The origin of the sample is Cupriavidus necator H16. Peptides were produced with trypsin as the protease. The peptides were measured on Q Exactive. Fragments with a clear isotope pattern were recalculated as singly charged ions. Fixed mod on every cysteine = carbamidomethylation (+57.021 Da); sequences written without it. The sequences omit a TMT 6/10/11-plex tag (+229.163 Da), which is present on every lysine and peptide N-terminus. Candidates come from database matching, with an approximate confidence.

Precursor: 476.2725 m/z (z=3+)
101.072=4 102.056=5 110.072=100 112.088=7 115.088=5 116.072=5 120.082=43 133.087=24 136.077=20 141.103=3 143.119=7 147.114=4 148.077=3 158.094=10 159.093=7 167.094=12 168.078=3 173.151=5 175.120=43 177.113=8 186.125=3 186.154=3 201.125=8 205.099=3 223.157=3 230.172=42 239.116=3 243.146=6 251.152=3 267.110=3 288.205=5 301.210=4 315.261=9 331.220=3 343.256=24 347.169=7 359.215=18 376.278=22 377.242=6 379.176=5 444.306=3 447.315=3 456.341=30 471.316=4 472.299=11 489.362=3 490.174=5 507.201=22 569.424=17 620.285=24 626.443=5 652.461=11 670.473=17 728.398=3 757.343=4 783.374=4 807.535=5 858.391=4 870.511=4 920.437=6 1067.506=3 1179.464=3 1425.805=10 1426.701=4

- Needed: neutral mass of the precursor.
  By the relation M = (m/z − 1.00728) × 3, M is 1425.796 Da.

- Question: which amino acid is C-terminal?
  R, that is, arginine.

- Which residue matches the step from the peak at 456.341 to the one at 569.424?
  Observed difference: 113.083. Matching residue: leucine or isoleucine (L/I). Residue mass: 113.084.

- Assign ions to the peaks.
  110.072  imm. H
112.088  imm. R-NH3
158.094  y1-NH3
175.120  y1
223.157  int HL-CO
230.172  intact tag
239.116  int TH
251.152  int HL
315.261  a1
343.256  b1
347.169  y3
379.176  y6^2
456.341  b2
490.174  y4-NH3
507.201  y4
569.424  b3
620.285  y5
652.461  b4-H2O
670.473  b4
757.343  y6
807.535  b5
858.391  y7

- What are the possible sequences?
  1. LLITHLCGDR	very high

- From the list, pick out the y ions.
  y1, y3, y4, y5, y6 and y7.

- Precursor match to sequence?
  Using the theoretical m/z of 476.2728, one obtains an error of -0.6 ppm.